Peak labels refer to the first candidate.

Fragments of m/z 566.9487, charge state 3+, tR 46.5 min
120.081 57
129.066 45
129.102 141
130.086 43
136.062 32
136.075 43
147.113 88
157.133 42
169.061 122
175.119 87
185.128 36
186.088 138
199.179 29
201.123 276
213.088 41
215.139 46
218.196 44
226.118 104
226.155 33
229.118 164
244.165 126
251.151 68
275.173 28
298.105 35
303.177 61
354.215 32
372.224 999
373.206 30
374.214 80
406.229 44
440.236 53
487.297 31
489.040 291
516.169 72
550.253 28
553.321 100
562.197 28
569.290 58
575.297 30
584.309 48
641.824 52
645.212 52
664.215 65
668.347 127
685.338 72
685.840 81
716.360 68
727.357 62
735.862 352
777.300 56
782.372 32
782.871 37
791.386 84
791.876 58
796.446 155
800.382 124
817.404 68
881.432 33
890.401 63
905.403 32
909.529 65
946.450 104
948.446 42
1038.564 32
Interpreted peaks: 175.12 y1 +R, 303.18 y2 +Q, 440.24 y3 +H, 553.32 y4 +L, 668.35 y5 +D, 796.45 y6 +K, 909.53 y7 +I, 1038.56 y8 +E, 584.31 y9++ +E, 641.82 y10++ +D, 685.34 y11++ +S, 735.86 y12++ +T, 800.38 y13++ +E, 229.12 b2 +VE, 791.88 y13-NH3++, 201.12 a2, 685.84 y11++ M+1
Peptide call: VETSDEEIKDLHQR (99%)
Calculated monoisotopic mass: 1697.8220 Da
Precursor mass error: +1.3 ppm
Intensity explained: 33%
Backbone bonds with an ion: 13 of 13
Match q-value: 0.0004
Order not shown by the fragments: none
Probable second peptide in the scan: GQETFYTASK/2 at m/z 566.27, with 147.11 y1, 186.09 b2, 406.23 y4, 569.29 y5, 716.36 y6, 817.40 y7, 946.45 y8

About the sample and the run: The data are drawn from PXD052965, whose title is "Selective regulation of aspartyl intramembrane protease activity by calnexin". organism=Mus musculus. Conditions of this sample: material: testis; treatment: immunoprecipitation with anti-SPPL2c beads; extract: 0.5% DDM lysate, on-bead tryptic digest. Digestion enzyme: trypsin. Tandem mass spectra were obtained on Q Exactive HF.